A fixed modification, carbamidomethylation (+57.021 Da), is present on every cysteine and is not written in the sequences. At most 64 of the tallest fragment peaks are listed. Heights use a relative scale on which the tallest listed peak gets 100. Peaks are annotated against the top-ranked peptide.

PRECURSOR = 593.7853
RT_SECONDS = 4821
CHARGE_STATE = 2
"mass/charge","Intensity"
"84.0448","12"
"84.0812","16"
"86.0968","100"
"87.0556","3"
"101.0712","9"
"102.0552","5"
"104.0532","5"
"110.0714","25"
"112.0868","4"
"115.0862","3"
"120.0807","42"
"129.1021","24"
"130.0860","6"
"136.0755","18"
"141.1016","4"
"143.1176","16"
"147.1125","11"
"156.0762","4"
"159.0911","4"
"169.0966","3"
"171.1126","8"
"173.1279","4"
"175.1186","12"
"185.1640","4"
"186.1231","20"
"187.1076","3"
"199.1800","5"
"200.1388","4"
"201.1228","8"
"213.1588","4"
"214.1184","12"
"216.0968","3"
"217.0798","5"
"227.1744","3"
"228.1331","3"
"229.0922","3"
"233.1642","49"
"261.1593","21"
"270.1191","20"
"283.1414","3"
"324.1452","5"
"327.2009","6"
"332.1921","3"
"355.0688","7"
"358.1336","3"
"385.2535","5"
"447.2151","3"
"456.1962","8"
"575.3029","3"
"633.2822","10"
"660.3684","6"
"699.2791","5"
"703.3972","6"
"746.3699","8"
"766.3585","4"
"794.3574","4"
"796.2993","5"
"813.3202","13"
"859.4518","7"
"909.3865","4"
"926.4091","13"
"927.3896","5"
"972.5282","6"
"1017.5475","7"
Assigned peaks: immonium E-H2O = 84.04, immonium L/I = 86.10, immonium N = 87.06, immonium E = 102.06, immonium H = 110.07, immonium F = 120.08, immonium W = 159.09, internal IN-CO = 200.14, internal IN = 228.13, internal NN = 229.09, a2 = 233.16, b2 = 261.16, y2 = 270.12, internal WH = 324.15, internal NNE = 358.13, y3 = 456.20, y5 = 699.28, y6-NH3 = 796.30, y6 = 813.32, y7-NH3 = 909.39, y7 = 926.41
Peptide: IFINNEWHN
How sure: 0.99
PTMs: none
Formula: C55H75N15O15
Error: -0.6 ppm
Intensity explained: 53%
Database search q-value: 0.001
Precursor neutral mass: 1185.556 Da
Order taken from the database: I1-F2, N5-E6, H8-N9

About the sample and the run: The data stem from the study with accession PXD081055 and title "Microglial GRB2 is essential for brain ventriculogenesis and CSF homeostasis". The sample was sourced from Mus musculus. Sample conditions: material: whole brain; genotype: wild type (Grb2 fl/fl control). Digestion was done with trypsin. The spectra come from Q Exactive Plus, and fragmentation was by HCD.